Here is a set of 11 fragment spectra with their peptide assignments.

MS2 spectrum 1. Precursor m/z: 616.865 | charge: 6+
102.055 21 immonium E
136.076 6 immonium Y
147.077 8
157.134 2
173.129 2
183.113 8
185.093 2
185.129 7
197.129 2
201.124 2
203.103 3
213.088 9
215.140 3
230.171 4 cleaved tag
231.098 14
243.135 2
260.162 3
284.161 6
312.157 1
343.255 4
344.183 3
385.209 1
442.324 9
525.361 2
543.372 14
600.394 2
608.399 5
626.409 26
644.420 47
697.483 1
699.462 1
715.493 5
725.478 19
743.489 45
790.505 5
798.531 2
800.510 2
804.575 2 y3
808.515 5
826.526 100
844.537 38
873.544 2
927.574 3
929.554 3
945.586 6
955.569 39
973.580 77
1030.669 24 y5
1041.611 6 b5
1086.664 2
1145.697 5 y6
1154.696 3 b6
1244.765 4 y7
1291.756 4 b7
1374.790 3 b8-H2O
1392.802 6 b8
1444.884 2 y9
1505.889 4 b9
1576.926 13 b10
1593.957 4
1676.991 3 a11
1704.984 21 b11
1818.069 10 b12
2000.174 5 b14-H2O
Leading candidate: [TMT6plex]-QNPK[TMT6plex]DIHTLAQLISAYSLVDPEK[TMT6plex]AK[TMT6plex]
Confidence: 99%
Other candidates: none in contention
Intensity explained: 21%; Species: Homo sapiens; Order taken from the database: Q1-D5, I13-Y16, S17-L18, P21-E22, K23-K25

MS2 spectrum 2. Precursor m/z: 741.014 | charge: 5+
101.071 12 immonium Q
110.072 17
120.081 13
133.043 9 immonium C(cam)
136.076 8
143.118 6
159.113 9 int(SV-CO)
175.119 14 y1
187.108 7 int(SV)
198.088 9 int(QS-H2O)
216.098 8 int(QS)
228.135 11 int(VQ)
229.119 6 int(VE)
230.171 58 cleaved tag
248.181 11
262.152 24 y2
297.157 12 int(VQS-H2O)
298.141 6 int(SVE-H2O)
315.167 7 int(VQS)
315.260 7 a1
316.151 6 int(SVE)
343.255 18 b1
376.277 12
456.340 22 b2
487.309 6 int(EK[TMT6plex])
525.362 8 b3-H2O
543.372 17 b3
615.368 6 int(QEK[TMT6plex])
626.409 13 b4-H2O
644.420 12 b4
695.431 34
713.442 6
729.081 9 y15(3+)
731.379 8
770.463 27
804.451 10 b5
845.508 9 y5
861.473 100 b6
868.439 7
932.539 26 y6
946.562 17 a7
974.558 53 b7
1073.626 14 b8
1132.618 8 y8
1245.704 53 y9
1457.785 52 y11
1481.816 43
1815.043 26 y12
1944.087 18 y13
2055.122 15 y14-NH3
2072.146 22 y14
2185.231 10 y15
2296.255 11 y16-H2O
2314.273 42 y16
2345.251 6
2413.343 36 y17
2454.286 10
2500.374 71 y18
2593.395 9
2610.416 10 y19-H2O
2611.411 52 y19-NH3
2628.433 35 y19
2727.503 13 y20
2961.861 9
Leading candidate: [TMT6plex]-LLSTC[Carbamidomethyl]GLVQSVELQEK[TMT6plex]PDLAESPK[TMT6plex]ESR
Confidence: 99%
Other candidates: none in contention
Intensity explained: 82%; Species: Homo sapiens; Order taken from the database: P17-D18, A20-E21, P23-E25

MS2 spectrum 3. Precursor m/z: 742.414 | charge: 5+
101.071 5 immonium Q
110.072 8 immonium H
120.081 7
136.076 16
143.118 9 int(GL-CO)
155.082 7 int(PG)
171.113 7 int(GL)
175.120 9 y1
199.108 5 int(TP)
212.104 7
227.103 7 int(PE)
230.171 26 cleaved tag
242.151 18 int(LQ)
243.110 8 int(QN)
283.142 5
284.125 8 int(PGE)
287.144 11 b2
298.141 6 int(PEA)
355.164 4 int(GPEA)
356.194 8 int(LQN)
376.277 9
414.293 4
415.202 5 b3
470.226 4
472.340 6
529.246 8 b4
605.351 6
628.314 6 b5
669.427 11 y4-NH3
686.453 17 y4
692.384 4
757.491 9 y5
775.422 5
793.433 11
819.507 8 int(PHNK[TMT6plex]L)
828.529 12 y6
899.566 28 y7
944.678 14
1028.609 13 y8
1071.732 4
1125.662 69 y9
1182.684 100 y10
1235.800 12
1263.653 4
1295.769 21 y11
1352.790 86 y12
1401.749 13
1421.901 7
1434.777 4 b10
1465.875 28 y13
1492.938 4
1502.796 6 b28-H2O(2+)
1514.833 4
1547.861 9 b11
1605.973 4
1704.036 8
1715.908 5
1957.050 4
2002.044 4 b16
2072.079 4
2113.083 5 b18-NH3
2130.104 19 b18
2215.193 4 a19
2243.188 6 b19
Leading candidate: [Acetyl]-MLQNVTPHNK[TMT6plex]LPGEGNAGLLGLGPEAAAPGK[TMT6plex]R
Confidence: 99%
Other candidates: none in contention
Intensity explained: 78%; Species: Homo sapiens; Order taken from the database: M1-L2, T6-K10, P12-N16, A17-G18, P29-K31

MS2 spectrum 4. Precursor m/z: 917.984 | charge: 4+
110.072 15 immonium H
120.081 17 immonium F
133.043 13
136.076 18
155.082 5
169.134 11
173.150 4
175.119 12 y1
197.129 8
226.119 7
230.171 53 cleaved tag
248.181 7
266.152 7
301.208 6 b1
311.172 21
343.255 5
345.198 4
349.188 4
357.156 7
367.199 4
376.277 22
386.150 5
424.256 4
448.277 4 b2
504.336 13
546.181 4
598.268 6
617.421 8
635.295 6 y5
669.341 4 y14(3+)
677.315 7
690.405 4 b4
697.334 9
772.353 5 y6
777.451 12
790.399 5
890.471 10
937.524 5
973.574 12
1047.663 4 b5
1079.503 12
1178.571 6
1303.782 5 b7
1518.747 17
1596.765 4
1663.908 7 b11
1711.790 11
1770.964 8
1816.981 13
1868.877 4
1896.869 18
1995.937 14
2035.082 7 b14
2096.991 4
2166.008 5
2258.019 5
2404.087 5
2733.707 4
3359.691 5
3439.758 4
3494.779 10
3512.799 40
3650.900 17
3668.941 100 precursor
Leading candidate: [TMT6plex]-AFLEK[TMT6plex]QQSGSELEELMNK[TMT6plex]FHSMNQR
Confidence: 90%
Other candidates: none in contention
Intensity explained: 36%; Species: Homo sapiens; Order taken from the database: L3-E4, S8-E11, L12-E14, L15-F19, S21-Q24

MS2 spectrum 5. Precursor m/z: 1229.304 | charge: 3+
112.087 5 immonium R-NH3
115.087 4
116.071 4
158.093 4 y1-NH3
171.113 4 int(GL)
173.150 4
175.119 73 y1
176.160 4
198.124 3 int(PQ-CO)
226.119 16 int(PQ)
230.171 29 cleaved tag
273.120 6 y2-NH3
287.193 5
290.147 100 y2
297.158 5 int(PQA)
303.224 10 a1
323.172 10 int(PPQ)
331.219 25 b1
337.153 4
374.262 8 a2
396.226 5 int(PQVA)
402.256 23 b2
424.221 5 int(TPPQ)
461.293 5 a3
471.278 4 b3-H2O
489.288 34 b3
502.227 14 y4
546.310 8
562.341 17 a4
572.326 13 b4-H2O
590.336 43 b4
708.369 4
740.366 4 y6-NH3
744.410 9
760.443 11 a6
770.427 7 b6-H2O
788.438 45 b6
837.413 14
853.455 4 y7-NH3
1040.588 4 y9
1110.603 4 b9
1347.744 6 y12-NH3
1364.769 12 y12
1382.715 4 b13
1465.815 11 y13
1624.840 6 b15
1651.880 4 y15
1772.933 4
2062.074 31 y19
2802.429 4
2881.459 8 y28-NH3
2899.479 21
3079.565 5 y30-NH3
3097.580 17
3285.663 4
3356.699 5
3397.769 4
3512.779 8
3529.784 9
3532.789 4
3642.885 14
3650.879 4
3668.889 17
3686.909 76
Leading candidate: [TMT6plex]-TASTPTPPQTGGGLEPQANGETPQVAVIVRPDDR
Confidence: 90%
Other candidates: none in contention
Intensity explained: 72%; Species: Homo sapiens; Order taken from the database: P5-T6, P7-Q9, T10-G13, L14-E15, P16-N19, G20-E21, P23-V25, A26-R30, P31-D32

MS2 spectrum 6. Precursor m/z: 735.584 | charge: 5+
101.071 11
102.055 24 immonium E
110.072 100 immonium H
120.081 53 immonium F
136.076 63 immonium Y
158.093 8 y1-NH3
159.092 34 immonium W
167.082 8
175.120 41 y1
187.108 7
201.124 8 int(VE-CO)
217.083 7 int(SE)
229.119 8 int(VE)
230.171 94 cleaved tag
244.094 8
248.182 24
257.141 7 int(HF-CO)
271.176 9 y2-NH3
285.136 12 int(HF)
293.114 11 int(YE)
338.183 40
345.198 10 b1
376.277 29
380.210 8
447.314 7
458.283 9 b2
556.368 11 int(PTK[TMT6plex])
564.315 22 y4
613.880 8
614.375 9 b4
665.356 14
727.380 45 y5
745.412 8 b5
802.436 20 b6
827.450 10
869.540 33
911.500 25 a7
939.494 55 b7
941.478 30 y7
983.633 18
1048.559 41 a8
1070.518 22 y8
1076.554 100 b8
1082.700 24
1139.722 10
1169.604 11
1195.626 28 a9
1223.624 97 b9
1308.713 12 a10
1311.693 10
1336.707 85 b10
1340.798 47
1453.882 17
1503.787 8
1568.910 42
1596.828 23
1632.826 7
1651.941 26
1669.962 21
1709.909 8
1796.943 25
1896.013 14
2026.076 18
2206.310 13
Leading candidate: [TMT6plex]-DLVGMGHHFLPSEPTK[TMT6plex]WNVEDVYEFIR
Confidence: 99%
Other candidates: none in contention
Intensity explained: 67%; Species: Homo sapiens; Order taken from the database: V3-G4, P11-V19, D21-V22, E24-I26

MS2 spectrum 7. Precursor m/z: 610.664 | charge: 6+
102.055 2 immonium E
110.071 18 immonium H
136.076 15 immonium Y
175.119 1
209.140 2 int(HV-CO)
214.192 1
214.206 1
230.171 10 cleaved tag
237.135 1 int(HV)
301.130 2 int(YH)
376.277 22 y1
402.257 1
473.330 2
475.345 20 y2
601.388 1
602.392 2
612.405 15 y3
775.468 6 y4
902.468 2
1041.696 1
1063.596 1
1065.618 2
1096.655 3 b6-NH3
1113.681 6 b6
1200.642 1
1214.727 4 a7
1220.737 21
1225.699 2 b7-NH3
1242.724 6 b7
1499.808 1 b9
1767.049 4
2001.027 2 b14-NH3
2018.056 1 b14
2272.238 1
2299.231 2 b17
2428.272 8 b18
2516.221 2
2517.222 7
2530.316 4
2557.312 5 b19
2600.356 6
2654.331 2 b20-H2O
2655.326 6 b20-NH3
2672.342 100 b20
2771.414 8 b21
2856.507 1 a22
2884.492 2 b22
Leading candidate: [TMT6plex]-K[TMT6plex]APSRDEPC[Carbamidomethyl]SSTSRPALEEDVIYHVK[TMT6plex]
Confidence: 99%
Other candidates: none in contention
Intensity explained: 82%; Species: Homo sapiens; Order taken from the database: K1-D6, P8-C9, S10-R14, P15-L17

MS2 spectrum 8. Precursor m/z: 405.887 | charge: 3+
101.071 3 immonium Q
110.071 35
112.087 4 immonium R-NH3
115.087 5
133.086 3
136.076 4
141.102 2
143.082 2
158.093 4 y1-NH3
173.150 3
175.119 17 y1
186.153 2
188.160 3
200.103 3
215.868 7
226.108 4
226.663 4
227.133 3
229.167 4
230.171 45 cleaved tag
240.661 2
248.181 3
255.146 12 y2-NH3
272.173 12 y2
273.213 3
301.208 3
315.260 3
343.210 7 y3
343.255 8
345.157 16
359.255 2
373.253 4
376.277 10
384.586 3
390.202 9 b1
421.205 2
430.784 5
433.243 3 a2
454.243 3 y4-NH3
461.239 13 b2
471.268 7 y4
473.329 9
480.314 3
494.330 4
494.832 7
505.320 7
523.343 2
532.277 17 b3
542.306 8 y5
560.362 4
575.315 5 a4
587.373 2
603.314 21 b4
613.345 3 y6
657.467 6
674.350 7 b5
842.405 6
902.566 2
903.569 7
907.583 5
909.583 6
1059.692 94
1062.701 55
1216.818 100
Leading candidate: [TMT6plex]-C[Carbamidomethyl]AAAAAQAPR
Confidence: 99%
Other candidates: none in contention
Intensity explained: 30%; Species: Homo sapiens; Order taken from the database: none

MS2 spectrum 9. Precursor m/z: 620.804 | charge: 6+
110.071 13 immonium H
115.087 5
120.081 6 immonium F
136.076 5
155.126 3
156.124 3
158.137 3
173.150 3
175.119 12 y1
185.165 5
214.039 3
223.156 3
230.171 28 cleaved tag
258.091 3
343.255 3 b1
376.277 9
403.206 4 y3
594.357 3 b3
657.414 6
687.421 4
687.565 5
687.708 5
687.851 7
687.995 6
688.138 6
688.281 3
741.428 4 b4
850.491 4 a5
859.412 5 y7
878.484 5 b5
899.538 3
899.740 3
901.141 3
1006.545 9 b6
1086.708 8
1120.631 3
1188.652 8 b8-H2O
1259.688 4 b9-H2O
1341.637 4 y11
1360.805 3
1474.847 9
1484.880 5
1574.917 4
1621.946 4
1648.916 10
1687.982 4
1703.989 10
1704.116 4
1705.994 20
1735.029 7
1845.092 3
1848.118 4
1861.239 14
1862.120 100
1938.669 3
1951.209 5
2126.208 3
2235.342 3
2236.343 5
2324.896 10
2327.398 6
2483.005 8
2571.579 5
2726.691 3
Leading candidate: [TMT6plex]-LHNFHQLSAPQPC[Carbamidomethyl]FTFSHPNRDPMIDNNR
Confidence: 90%
Other candidates: none in contention
Intensity explained: 24%; Species: Homo sapiens; Order taken from the database: H2-N3, L7-H18, P19-D22, P23-D26

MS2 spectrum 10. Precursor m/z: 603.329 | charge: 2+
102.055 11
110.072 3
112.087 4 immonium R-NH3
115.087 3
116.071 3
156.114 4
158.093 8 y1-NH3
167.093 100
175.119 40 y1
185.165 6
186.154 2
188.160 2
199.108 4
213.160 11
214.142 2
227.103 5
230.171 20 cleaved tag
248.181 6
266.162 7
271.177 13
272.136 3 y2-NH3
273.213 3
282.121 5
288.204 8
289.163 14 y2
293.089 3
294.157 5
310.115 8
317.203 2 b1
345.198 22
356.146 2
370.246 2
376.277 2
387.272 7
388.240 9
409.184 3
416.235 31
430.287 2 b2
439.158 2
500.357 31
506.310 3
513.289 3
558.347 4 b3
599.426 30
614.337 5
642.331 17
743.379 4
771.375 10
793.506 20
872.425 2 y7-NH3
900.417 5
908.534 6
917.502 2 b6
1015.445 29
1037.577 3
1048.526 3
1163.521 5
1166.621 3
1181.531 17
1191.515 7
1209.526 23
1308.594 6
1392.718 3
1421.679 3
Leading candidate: [TMT6plex]-SLQLMDNR
Confidence: 90%
Other candidates: none in contention
Intensity explained: 16%; Species: Homo sapiens; Order taken from the database: L4-D6

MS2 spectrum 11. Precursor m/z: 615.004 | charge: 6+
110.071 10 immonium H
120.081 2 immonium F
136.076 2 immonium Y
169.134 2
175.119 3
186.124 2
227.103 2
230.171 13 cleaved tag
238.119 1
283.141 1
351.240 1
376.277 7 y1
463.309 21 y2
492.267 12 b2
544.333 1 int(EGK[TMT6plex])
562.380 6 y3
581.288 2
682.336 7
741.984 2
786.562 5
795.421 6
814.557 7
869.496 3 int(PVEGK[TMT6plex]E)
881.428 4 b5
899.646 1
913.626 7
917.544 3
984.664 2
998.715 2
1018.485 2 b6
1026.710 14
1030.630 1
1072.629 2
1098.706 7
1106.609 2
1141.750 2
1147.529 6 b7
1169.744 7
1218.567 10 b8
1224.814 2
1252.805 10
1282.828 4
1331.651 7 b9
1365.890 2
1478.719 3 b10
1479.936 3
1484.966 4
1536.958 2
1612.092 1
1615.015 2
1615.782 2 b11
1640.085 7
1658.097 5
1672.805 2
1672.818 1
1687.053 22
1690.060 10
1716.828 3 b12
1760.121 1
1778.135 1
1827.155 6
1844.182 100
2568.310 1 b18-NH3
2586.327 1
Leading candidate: [TMT6plex]-FDPYEHEALFHTPVEGK[TMT6plex]EPGTVALVSK[TMT6plex]
Confidence: 90%
Other candidates: none in contention
Intensity explained: 30%; Species: Homo sapiens; Order taken from the database: F1-D2, P3-E5, P13-L24

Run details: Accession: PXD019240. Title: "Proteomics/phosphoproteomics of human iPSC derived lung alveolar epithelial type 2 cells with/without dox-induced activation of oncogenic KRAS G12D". Source organism: Homo sapiens. Digested with trypsin. Source instrument: Q Exactive HF-X. Processing: isotope clusters collapsed and converted to charge 1; other peaks left as measured.